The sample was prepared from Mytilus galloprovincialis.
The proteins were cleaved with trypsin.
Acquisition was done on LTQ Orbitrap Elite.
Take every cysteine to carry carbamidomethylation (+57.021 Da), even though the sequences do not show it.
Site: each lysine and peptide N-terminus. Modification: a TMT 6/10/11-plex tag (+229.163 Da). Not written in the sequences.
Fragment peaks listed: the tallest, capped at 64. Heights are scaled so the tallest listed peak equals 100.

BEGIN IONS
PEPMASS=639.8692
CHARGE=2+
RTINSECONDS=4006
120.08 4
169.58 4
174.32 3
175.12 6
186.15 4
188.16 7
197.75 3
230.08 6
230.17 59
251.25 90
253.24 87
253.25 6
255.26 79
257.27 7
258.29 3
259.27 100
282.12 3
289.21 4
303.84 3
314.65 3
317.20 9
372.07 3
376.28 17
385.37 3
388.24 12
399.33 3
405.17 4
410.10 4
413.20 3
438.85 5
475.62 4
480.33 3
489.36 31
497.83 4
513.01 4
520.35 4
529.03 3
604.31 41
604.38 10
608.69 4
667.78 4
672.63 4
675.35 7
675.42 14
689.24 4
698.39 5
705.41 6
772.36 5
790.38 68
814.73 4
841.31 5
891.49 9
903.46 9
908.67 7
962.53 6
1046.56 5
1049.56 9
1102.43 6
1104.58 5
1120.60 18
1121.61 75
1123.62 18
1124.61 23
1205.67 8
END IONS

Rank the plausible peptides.
SATDADIK
Match confidence: 99%

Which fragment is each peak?
376.28 y1, 489.36 y2, 604.38 y3, 675.42 y4, 891.49 y6, 962.53 y7, 317.20 b1, 388.24 b2, 604.31 b4, 675.35 b5, 790.38 b6, 903.46 b7, 772.36 b6-H2O, 289.21 a1, 230.17 intact tag